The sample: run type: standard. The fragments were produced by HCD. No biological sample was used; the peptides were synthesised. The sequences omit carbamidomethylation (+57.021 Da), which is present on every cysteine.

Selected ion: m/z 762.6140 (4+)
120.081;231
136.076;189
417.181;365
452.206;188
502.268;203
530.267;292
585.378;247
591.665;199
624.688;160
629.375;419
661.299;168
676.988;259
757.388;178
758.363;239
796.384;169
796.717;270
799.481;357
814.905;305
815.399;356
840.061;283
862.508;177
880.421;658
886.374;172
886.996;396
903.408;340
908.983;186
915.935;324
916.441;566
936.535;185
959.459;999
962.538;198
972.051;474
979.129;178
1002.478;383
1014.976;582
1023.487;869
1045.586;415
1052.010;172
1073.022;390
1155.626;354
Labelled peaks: 959.46 y18(2+), 1023.49 y19(2+), 880.42 y16(2+), 1014.98 y19-NH3(2+), 916.44 y17(2+)+i, 1073.02 y20(2+), 1002.48 b9, 417.18 b4, 903.41 b8, 915.94 y17(2+), 814.91 y15(2+), 530.27 b5, 840.06 y23(3+), 796.72 y22(3+)+i, 758.36 y21(3+), 502.27 a5, 757.39 y14(2+), 886.37 b8-NH3, 796.38 y22(3+), 661.30 b6
Best candidate: LGMDIMNQVQSAMDESHILEKMAAEAGK, 0.90
Modifications: none; Monoisotopic mass: 3046.4232 Da; Share of listed intensity explained: 59%; Cleavages seen: 11 of 27